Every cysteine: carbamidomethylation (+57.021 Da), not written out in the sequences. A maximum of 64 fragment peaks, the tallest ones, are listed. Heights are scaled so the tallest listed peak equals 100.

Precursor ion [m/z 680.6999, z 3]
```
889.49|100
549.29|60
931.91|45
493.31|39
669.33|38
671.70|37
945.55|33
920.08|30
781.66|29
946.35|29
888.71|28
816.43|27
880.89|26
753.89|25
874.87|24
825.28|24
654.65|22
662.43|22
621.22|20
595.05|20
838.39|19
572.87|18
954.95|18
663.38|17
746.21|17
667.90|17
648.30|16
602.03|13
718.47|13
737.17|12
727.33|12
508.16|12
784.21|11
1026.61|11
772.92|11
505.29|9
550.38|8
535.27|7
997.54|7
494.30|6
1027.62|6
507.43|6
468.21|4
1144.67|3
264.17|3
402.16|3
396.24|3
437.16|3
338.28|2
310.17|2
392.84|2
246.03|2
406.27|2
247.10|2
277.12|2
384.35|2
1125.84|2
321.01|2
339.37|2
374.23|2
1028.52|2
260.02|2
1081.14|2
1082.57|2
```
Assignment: NR(+6)EELGFR(+6)PEYSASQLK(+4)
Conf.: almost certain, 99%
Mods: a heavy SILAC label on R2, a heavy SILAC label on R8 and a SILAC label on K17 | Molecular formula: C76[13C]12H134[2H]4N26O29 | Calculated monoisotopic mass: 2039.0777 Da | Share of listed intensity explained: 24% | Bonds covered: 12 of 16 | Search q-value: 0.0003 | Protein match: Poly [ADP-ribose] polymerase 1 (PARP1, P09874) | Protein positions: 166-182 | Protein's organism: Homo sapiens | Measured neutral mass: 2039.078 Da
Peak annotations: 945.55: b16++, 781.66: b13++, 753.89: y13++, 825.28: b14++, 621.22: b10++, 595.05: y10++, 746.21: b12++, 648.30: b5, 508.16: b8++, 1026.61: y9, 535.27: b4, 997.54: b8-NH3, 1027.62: y9 isotope, 264.17: y2, 406.27: b3, 277.12: b2

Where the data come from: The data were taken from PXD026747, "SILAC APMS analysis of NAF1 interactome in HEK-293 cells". Species of origin: Homo sapiens. Conditions of this sample: strain: Flp-In T-REx 293; material: cells; time: 3 h induction. Digestion: trypsin. Source instrument: LTQ Orbitrap Elite. Fragments were measured at unit resolution, so match them within 0.5 m/z.